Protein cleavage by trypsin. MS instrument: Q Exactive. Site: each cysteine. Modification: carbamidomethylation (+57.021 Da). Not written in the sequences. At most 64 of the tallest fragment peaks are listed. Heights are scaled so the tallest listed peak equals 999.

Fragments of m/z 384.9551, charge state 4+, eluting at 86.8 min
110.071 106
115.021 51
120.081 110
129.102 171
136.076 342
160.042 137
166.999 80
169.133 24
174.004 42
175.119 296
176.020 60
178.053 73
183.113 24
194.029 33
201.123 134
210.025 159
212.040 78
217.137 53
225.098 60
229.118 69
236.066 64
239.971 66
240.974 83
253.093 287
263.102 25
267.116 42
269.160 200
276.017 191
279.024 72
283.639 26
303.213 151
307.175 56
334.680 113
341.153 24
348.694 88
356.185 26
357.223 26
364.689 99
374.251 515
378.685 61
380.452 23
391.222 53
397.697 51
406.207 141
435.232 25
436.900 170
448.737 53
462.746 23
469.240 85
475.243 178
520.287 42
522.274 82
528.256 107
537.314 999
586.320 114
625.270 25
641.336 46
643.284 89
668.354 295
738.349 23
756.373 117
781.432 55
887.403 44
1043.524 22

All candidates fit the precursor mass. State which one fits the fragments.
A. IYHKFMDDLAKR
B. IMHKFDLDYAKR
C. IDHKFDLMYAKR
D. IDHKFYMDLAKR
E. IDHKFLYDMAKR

C fits best.

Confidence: 99%
Fragment ions: y1 at 175.12, y2 at 303.21, y3 at 374.25, y4 at 537.31, y4^2+ at 269.16, y5 at 668.35, y5^2+ at 334.68, y6 at 781.43, y6^2+ at 391.22, y7^2+ at 448.74, y8 at 1043.52, y8^2+ at 522.27, y9^2+ at 586.32, y10^3+ at 436.90, y11^3+ at 475.24, b2 at 229.12, b5 at 641.34, b6 at 756.37, b6^2+ at 378.69, b7^2+ at 435.23, y3-NH3 at 357.22, y4-NH3 at 520.29, b6-H2O at 738.35, a2 at 201.12, precursor-H2O^4+ at 380.45, int DH-CO at 225.10, int DH at 253.09, int FD at 263.10, int DHKF at 528.26, imm. H at 110.07, imm. F at 120.08, imm. Y at 136.08